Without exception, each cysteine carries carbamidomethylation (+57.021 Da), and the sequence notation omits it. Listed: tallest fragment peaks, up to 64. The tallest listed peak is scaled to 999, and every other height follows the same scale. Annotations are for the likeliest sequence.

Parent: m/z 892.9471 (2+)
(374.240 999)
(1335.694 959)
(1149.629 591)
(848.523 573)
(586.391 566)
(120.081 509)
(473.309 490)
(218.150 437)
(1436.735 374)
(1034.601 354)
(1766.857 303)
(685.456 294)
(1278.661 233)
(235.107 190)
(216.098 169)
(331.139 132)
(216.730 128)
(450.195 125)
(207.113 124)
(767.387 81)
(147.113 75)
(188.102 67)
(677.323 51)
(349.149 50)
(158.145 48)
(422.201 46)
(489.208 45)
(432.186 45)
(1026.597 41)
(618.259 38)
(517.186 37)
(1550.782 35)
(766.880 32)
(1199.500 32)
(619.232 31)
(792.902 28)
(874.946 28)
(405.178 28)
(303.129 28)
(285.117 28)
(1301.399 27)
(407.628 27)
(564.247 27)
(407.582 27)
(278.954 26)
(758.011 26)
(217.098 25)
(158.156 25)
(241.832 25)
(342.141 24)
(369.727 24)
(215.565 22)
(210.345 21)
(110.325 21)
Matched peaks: imm F at 120.08; y1 at 147.11; int NT-CO at 188.10; a2 at 207.11; int NT at 216.10; b2-H2O at 217.10; y2 at 218.15; b2 at 235.11; int SNT-H2O at 285.12; int SNT at 303.13; b3-H2O at 331.14; b3 at 349.15; y4 at 374.24; a4 at 422.20; b4-H2O at 432.19; b4 at 450.20; y5 at 473.31; b5-H2O at 489.21; int DWYV at 564.25; y6 at 586.39; b6-NH3 at 619.23; y7 at 685.46; y14-NH3 2+ at 767.39; y8 at 848.52; y9 at 1034.60; y10 at 1149.63; b10 at 1199.50; y11 at 1278.66; y12 at 1335.69; y13 at 1436.74; y14 at 1550.78
Peptide: FSNTGEDWYVLVGVAK
Probability correct: 0.99
Molecular formula: C83H121N19O25 | Error: +0.9 ppm | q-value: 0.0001 | Taxon: Homo sapiens | Precursor neutral mass: 1783.880 Da | Residues whose order the peaks leave open: F1-S2, G13-V14

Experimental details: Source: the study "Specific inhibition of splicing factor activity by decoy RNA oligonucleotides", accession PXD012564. The sample was sourced from Homo sapiens. Recorded for this sample: strain: HEK293; material: nuclear extract; extract: biotinylated RNA oligonucleotide pull-down. Proteins were digested with trypsin. Instrument = Q Exactive. Charge deconvolution was applied to those fragments whose charge was readable.